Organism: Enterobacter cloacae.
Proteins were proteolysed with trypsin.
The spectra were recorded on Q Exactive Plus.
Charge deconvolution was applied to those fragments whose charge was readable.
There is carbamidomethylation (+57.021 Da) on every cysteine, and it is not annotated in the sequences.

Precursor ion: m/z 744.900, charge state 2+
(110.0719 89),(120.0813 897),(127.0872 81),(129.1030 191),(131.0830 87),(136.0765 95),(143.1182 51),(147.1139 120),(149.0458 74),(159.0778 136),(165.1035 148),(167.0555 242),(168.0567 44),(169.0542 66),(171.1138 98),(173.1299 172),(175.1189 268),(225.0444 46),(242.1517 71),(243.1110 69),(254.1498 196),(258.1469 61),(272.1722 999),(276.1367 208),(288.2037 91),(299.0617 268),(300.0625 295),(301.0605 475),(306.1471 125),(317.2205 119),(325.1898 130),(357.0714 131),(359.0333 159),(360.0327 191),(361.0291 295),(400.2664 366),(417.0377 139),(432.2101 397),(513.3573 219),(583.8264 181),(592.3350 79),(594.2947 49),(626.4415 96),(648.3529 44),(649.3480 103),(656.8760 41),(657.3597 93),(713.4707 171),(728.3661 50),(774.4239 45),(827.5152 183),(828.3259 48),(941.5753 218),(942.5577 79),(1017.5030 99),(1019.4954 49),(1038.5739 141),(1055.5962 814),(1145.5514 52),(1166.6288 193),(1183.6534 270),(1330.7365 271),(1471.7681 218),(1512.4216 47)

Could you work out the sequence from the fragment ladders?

Converting the precursor at m/z 744.900 (2+) to neutral mass gives 1487.785 Da.

y fragments, read from the C-terminus, starting with one water and one proton (19.018):
y1 175.1189: +156.1011 = R
y2 272.1722: +97.0533 = P
y3 400.2664: +128.0942 = K
y4 513.3573: +113.0909 = L/I
y5 626.4415: +113.0842 = L/I
y6 713.4707: +87.0292 = S
y7 827.5152: +114.0445 = N
y8 941.5753: +114.0601 = N
y ion 1330.7365: +389.1612 = a gap (residues unknown)
Whole peptide (MH+) minus the last y ion: 158.06 = a gap that could be A + S, or G + T

From the N-terminus, the b series, with one proton (1.007) as its origin:
b2 159.0778: +158.0705 = a gap that could be A + S, or G + T
b3 306.1471: +147.0693 = F

The complement of y 941.5753 lies 242.08 from b 306.1471: a gap (residues unknown)

These steps get as far as <158.0705>F<242.08>NNSLLKPR, leaving the gaps open. Each L may be isoleucine.

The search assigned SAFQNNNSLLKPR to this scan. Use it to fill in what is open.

Gap 158.0705 -> SA (158.069)
Gap 242.08 -> QN (242.102)
The peptide's calculated mass is 1487.784 Da.

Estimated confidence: 0.99
Ion assignments: imm(F) (120.08), a2 (131.08), b2 (159.08), y1 (175.12), int. QN (243.11), y2 (272.17), int. FQ (276.14), b3 (306.15), y3 (400.27), y4 (513.36), y10-NH3++ (583.83), y10++ (592.34), y5 (626.44), y11-H2O++ (656.88), y11-NH3++ (657.36), y6 (713.47), y7 (827.52), y8 (941.58), y9-NH3 (1038.57), y9 (1055.60), y10-NH3 (1166.63), y10 (1183.65), y11 (1330.74)